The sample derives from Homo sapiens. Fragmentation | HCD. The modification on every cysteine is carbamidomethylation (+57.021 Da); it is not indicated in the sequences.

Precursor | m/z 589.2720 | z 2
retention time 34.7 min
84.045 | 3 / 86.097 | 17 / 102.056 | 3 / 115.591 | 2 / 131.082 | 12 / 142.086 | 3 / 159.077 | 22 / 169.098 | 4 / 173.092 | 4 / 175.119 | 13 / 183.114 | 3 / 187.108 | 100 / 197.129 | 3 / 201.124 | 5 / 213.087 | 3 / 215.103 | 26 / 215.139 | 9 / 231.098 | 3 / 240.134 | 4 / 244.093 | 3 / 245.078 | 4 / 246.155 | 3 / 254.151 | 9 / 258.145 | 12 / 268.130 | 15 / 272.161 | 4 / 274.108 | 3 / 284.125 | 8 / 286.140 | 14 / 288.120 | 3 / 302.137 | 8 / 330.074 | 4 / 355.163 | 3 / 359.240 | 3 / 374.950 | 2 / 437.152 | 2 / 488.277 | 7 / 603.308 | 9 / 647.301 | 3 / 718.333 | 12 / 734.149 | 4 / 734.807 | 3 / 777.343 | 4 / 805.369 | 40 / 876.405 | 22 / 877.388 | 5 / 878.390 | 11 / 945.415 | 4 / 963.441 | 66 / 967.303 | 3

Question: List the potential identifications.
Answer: DVSASDDEIAR (confidence 99%)

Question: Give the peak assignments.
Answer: y1 = 175.119; y2 = 246.155; y3 = 359.240; y4 = 488.277; y5 = 603.308; y6 = 718.333; y7 = 805.369; y8 = 876.405; y9 = 963.441; b2 = 215.103; b3 = 302.137; y9-18 = 945.415; b3-18 = 284.125; b4-18 = 355.163; a2 = 187.108; internal SA-28 = 131.082; internal SA = 159.077; internal VSA-18 = 240.134; internal DE = 245.078; internal VSA = 258.145; E-18 immonium = 84.045; L/I immonium = 86.097; E immonium = 102.056

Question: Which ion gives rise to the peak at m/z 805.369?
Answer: m/z 805.369, ion y7, the last 7 residues (SDDEIAR), charge 1+.

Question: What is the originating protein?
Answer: Acylamino-acid-releasing enzyme (APEH, P13798), residues 183 to 193.

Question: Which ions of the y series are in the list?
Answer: y1, y2, y3, y4, y5, y6, y7, y8 and y9.